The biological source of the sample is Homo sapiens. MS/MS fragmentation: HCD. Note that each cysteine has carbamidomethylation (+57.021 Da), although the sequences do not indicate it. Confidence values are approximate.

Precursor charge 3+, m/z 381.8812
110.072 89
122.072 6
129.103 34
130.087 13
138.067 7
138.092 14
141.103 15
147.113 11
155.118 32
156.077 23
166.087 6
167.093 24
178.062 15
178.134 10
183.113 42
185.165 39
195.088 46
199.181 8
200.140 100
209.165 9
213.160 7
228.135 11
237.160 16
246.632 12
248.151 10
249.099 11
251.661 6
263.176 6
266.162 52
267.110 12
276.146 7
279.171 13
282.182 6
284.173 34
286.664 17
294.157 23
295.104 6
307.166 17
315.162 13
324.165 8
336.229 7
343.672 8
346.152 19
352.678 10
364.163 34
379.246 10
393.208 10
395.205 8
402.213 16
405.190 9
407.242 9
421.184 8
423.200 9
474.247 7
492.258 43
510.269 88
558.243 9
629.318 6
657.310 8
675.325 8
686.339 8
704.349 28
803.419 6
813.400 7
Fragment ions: immonium H (110.072), y1-H2O (129.103), y1-NH3 (130.087), y1 (147.113), int GH-CO (167.093), int LV-CO (185.165), int GH (195.088), a2 (200.140), int LV (213.160), b2 (228.135), y4-H2O++ (246.632), int EH-H2O (249.099), y2-H2O (266.162), int EH (267.110), y2 (284.173), int VGH (294.157), y5-H2O++ (315.162), y5++ (324.165), y6-H2O++ (343.672), int HPE-H2O (346.152), y6++ (352.678), int HPE (364.163), y7-H2O++ (393.208), y3-H2O (395.205), y7++ (402.213), int LVGH (407.242), int GHPE (421.184), y4-H2O (492.258), y4 (510.269), y5-H2O (629.318), y6-H2O (686.339), y6 (704.349), y7 (803.419)
Likeliest peptide: NLLVGHPEHK
Confidence: very strong, 99%
Modified residues: none
Error: +1.9 ppm
Intensity explained: 70%
Backbone bonds with an ion: 7 of 9
From protein: Hsp70-binding protein 1 (HSPBP1, Q9NZL4)
Protein positions: 256-265
Organism: Homo sapiens
Order not fixed by the main ion series: N1-L2, P7-E8